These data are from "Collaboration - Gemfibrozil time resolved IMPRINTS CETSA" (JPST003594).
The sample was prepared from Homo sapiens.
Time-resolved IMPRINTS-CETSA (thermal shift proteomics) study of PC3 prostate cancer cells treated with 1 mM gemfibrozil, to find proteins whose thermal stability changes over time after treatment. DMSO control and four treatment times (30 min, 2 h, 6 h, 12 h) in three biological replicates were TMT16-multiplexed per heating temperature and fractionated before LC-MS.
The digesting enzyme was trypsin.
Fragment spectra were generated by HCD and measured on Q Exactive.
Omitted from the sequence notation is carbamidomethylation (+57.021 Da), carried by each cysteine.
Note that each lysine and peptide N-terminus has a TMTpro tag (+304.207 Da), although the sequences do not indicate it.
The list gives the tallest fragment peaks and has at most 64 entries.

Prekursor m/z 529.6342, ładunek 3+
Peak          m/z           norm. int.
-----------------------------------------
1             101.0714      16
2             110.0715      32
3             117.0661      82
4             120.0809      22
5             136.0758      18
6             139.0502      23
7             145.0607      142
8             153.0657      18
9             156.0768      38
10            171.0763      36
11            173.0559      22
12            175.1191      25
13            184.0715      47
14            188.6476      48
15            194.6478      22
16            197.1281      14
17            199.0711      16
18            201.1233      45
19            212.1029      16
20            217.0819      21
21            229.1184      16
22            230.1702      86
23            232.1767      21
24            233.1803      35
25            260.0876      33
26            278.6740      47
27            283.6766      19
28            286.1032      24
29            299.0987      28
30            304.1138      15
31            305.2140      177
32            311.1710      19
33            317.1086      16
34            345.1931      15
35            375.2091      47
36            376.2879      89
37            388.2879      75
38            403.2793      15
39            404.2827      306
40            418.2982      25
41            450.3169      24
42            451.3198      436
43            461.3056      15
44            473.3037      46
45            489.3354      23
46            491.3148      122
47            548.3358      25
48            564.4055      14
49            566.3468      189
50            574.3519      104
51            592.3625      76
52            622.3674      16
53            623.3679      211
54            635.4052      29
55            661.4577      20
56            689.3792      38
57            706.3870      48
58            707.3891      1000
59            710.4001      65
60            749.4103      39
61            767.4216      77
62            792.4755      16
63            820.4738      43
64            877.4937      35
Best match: VSTDLGSGDK
Chance of being right: 0.99
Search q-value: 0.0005
Order not shown by the fragments: none
What each peak is:
ion	m/z
y1	451.3198
y2	566.3468
y2++	283.6766
y3	623.3679
y4	710.4001
y5	767.4216
b1	404.2827
b2	491.3148
b3	592.3625
b4	707.3891
b5	820.4738
b6	877.4937
y2-H2O	548.3358
y5-H2O	749.4103
y5-H2O++	375.2091
b2-H2O	473.3037
b3-H2O	574.3519
b4-H2O	689.3792
a1	376.2879
a5	792.4755
internal GS-CO	117.0661
internal GS	145.0607
internal GD	173.0559
internal TD-H2O	199.0711
internal DL-CO	201.1233
internal TD	217.0819
internal DL	229.1184
internal SGD	260.0876
internal STD-H2O	286.1032
internal STD	304.1138
internal GSGD	317.1086
intact tag	305.2140